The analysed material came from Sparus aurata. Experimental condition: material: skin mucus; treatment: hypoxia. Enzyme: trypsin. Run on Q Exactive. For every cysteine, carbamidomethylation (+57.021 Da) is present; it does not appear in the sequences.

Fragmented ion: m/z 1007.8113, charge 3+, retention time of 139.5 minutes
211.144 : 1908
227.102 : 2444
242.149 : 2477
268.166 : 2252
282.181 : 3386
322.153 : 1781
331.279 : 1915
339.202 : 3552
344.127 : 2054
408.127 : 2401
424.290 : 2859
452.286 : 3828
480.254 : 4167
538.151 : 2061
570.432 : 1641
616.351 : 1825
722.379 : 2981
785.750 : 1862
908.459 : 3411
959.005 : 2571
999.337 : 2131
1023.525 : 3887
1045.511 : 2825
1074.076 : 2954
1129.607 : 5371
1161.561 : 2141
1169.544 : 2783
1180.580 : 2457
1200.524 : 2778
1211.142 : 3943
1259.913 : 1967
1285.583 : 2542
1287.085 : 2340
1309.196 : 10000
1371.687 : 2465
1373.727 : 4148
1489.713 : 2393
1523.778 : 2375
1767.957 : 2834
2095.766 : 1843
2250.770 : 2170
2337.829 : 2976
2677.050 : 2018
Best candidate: VAPALGLYGANTM[Oxidation]EQTEVDHWLEFSAR
How sure: 0.90
Modified residues: oxidation on M13
Share of listed intensity explained: 32%
Bonds covered: 9 of 26
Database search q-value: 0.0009
Protein: Bifunctional glutamate/proline--tRNA ligase (EPRS1, A0A671YUF6)
Protein positions: 60-86
Taxon: Sparus aurata
Observed mass: 3020.412 Da
Stretches of unproven order: V1-P3, G6-L7, Y8-Q15, T16-D19, L22-E23, F24-R27
Annotated peaks:
242.149 int(ALG)
268.166 b3
282.181 int(PAL)
339.202 b4
424.290 a5
452.286 b5
480.254 y4
722.379 y6
908.459 y7
1045.511 y8
1200.524 y20++
1285.583 y22++
1489.713 y12